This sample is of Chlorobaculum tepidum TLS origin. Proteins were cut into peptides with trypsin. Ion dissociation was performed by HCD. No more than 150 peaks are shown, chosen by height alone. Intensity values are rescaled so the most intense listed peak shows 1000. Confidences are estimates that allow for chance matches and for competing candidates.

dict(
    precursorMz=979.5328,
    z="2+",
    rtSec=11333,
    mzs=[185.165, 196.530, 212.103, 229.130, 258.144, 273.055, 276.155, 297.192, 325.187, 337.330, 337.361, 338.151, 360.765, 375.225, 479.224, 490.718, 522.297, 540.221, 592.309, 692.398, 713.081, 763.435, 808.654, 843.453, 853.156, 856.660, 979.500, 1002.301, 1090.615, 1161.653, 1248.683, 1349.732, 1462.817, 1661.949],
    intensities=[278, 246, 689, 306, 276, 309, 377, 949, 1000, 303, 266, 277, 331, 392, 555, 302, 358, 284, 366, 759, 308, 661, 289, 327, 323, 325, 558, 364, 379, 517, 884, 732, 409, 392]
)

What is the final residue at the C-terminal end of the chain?
Lysine, written K.

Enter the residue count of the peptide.
It contains 20 residues.

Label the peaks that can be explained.
276.155 y2 +EK, 375.225 y3 +V, 522.297 y4 +F, 692.398 y6 +GL, 763.435 y7 +A, 1090.615 y10 +VEV, 1161.653 y11 +A, 1248.683 y12 +S, 1349.732 y13 +T, 1462.817 y14 +L, 258.144 y2-18, 479.224 b6-17, 592.309 b7-17, 212.103 internal NP, 325.187 internal PGGL

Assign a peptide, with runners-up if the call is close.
{"GNPGGLLTSAVEVAGLFVEK": "99%"}

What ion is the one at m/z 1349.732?
The ion observed at m/z 1349.732 is y13. It represents the last 13 residues (TSAVEVAGLFVEK), charge 1+.

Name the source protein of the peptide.
Carboxyl-terminal protease (ctpA-2, Q8KAA8), residues 258 to 277.